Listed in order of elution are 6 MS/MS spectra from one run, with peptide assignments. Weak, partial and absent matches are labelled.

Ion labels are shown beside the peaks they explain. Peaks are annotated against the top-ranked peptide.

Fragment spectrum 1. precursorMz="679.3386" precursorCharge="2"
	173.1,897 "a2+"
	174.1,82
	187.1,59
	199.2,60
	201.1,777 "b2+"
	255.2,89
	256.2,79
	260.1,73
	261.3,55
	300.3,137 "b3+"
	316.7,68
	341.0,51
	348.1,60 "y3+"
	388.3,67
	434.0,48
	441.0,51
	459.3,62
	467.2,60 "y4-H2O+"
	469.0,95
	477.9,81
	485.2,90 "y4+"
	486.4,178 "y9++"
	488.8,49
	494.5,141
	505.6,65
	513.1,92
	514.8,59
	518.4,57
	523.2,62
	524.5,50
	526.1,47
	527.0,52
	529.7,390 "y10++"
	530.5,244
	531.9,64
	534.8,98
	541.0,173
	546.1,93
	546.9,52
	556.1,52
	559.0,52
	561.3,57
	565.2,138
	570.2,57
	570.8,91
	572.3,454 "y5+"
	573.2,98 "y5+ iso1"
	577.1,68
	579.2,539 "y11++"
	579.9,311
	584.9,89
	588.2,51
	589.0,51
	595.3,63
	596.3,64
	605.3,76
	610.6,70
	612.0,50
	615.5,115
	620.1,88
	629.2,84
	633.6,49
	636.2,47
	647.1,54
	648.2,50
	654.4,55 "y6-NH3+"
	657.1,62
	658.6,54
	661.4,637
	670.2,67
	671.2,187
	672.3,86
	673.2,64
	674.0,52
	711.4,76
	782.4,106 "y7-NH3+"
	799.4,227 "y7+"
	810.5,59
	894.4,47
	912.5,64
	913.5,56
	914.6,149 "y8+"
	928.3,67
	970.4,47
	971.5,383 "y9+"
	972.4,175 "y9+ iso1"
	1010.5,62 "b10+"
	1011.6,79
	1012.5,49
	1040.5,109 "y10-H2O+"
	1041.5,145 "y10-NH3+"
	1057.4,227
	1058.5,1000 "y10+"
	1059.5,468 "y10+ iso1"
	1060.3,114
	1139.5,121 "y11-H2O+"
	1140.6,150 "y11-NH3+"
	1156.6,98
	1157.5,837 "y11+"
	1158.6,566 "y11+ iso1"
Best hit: TVVSGN(+0.98)QVSHSNK 0.98
Modifications: deamidation on N6
Backbone bonds with an ion: 8 of 12
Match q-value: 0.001

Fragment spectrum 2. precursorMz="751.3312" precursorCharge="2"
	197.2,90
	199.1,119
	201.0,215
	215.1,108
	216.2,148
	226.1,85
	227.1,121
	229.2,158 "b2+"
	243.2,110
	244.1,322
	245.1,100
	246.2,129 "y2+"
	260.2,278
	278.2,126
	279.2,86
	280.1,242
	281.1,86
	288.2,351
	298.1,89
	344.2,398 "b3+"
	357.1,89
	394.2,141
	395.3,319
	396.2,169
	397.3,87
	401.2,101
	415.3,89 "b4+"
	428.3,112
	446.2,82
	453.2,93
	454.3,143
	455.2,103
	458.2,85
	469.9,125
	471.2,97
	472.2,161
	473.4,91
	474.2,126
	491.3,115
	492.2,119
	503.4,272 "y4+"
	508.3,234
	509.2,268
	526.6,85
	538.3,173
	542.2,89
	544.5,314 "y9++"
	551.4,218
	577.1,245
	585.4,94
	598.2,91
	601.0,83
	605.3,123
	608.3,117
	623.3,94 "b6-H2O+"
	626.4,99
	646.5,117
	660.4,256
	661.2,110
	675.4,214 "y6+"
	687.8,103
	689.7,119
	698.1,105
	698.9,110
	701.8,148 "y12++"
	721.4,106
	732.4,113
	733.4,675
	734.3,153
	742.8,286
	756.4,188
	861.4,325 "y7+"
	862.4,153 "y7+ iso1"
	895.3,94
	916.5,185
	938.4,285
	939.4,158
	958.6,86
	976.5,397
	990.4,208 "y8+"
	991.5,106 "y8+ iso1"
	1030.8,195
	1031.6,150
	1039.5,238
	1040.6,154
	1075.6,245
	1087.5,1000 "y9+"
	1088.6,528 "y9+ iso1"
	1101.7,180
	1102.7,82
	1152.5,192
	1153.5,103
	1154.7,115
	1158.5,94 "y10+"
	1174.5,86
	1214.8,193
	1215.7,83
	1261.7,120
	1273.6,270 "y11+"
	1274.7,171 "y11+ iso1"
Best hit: VEDAPEWGDQEAR 0.99
Modifications: none
Backbone bonds with an ion: 9 of 12
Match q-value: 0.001

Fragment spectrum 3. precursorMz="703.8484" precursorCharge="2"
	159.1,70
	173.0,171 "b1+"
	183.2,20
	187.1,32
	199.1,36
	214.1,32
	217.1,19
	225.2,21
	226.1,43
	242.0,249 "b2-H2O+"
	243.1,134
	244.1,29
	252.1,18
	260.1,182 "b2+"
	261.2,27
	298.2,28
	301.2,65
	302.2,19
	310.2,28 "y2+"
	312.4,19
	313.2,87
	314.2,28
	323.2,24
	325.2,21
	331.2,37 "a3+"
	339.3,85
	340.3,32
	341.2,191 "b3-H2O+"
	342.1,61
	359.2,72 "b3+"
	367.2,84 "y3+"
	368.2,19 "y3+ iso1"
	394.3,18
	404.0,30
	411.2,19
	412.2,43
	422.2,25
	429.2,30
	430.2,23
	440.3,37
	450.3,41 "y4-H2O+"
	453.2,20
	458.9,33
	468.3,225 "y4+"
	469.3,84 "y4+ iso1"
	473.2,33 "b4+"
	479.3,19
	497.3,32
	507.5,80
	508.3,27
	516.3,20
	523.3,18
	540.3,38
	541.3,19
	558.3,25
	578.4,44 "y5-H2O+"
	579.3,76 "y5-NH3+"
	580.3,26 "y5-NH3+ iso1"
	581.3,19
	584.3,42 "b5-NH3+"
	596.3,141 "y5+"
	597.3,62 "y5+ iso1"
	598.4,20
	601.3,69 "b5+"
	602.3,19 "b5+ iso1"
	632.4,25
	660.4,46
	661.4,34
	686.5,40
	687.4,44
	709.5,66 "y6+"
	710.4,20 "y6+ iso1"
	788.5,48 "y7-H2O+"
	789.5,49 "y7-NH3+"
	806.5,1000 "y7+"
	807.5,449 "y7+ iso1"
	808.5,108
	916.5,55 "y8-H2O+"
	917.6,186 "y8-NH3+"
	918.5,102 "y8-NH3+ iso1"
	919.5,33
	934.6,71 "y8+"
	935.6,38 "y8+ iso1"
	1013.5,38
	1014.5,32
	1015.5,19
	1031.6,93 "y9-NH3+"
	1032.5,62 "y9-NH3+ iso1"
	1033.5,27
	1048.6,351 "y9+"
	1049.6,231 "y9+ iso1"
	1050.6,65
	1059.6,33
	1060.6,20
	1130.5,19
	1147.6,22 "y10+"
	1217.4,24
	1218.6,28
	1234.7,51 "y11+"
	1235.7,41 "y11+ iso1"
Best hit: (+43.01)-ESVNQPIQTGYK 0.90
Modifications: carbamylation on the N-terminus
Backbone bonds with an ion: 10 of 11
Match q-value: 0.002

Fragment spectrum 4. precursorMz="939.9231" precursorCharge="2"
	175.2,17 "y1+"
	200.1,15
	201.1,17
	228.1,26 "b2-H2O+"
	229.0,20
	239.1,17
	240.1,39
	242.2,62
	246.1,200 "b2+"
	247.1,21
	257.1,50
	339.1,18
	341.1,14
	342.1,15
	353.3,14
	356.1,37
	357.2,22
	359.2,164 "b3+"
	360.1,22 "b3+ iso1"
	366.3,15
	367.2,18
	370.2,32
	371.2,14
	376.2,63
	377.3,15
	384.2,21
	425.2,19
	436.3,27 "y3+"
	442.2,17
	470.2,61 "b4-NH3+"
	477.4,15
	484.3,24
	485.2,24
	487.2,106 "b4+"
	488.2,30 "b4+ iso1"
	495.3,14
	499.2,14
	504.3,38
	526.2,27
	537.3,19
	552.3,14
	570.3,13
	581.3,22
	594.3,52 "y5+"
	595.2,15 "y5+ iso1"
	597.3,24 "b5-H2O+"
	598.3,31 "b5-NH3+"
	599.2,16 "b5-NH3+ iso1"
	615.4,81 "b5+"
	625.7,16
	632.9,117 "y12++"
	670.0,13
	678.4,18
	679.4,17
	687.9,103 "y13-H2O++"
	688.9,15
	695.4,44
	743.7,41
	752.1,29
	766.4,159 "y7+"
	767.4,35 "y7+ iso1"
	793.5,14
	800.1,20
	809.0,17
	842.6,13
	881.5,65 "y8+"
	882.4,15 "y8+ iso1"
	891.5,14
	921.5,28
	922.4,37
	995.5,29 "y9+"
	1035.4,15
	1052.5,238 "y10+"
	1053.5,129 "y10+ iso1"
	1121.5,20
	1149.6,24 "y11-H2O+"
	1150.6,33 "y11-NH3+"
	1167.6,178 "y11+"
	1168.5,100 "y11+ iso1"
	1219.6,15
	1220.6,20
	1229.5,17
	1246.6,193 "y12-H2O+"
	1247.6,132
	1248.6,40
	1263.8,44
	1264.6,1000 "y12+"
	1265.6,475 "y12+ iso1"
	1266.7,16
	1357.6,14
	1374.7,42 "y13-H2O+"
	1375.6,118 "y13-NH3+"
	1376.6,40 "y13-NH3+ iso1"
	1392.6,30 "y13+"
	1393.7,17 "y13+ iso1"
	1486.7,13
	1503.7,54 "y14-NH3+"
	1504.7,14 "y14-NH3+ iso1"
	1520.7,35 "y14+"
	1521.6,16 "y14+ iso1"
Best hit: MNLQQPN(+0.98)GNDATGTFNR 0.95
Modifications: deamidation on N7
Backbone bonds with an ion: 12 of 16
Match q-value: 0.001

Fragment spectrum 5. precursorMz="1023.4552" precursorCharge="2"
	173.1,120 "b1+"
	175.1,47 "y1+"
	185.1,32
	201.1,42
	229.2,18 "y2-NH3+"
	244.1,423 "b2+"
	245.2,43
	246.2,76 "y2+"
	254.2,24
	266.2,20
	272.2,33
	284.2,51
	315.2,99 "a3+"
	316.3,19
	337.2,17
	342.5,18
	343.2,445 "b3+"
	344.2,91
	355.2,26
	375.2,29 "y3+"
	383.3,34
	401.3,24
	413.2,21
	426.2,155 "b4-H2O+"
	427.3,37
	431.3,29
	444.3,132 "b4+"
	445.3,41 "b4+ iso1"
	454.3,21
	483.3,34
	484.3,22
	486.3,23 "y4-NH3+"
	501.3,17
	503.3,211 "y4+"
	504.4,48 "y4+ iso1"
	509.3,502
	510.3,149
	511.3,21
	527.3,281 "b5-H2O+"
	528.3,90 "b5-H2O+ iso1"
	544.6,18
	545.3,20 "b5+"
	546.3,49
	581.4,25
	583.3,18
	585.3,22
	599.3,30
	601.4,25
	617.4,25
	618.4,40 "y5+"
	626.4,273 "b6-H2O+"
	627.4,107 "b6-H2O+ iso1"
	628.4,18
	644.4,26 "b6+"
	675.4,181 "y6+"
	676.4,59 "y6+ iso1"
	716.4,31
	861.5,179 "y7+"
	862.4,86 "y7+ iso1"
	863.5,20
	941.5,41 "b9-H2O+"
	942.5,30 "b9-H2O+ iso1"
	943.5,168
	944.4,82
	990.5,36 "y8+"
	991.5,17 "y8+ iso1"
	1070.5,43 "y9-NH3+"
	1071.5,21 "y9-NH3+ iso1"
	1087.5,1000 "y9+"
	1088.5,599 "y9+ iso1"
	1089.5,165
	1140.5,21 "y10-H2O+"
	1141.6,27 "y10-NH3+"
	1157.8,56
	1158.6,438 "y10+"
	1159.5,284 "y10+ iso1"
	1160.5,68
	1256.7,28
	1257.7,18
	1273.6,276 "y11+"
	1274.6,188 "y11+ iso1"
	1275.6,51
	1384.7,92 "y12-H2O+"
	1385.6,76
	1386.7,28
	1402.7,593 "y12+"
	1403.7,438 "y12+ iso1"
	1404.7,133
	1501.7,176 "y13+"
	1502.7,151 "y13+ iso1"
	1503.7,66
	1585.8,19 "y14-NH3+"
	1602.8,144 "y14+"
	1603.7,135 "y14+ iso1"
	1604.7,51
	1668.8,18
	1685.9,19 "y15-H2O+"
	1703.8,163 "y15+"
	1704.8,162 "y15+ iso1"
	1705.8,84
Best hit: (+43.01)-EAVTTVEDAPEWGDQEAR 0.90
Modifications: carbamylation on the N-terminus
Backbone bonds with an ion: 17 of 17
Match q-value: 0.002

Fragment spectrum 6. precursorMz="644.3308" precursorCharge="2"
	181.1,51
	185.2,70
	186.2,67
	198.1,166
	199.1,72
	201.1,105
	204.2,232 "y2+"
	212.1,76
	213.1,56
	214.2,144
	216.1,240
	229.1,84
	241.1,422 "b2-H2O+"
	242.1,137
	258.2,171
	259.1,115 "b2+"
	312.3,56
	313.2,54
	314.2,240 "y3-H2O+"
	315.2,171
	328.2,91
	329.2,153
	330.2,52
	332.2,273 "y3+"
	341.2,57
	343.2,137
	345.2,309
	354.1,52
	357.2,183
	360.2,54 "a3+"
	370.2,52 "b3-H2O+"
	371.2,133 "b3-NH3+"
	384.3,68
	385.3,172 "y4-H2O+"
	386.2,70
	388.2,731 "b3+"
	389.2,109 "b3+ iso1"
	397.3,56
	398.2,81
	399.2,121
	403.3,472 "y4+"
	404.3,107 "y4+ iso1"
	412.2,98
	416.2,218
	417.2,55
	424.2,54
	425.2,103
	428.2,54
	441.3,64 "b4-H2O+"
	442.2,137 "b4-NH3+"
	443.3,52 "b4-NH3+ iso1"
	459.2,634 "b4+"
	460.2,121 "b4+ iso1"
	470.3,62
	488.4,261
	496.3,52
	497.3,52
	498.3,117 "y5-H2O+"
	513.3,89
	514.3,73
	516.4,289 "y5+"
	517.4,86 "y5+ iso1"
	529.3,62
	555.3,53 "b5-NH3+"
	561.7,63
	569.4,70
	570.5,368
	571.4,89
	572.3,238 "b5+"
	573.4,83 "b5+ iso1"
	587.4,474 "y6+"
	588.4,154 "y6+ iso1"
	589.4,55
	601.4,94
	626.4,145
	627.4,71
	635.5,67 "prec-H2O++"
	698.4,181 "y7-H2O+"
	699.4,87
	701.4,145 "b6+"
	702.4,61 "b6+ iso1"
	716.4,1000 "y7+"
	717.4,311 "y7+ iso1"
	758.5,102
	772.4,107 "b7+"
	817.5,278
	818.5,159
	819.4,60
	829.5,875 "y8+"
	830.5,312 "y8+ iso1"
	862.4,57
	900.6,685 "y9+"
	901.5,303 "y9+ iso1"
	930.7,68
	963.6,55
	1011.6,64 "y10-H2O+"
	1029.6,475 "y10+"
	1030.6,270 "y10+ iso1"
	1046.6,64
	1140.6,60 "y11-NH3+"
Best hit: (+43.01)-SQEAIEALAQGK 0.65

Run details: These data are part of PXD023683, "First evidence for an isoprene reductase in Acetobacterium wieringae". An anaerobic enrichment culture dominated by Acetobacterium wieringae (with a minor Comamonas sp.) was grown on H2/bicarbonate with or without isoprene to find proteins involved in isoprene reduction to methylbutene. Label-free comparative metaproteomics of replicate cultures from both conditions was combined with metagenome-assembled genomes. Pooled cell aggregates bead-beaten, 30 kDa filter washed, FASP with DTT/iodoacetamide and trypsin; nanoLC C18 30 min gradient, Orbitrap Fusion Lumos positive ESI data-dependent acquisition, label-free. Experimental condition: organism: enrichment culture (Acetobacterium wieringae and Comamonas sp.); material: cells; medium: H2/bicarbonate minimal medium; treatment: no isoprene; time: 10 days. Peptides were generated by digestion with trypsin. The peptide ions were fragmented by HCD; the mass spectrometer was Orbitrap Fusion Lumos. Fragment tolerance: 0.5 m/z.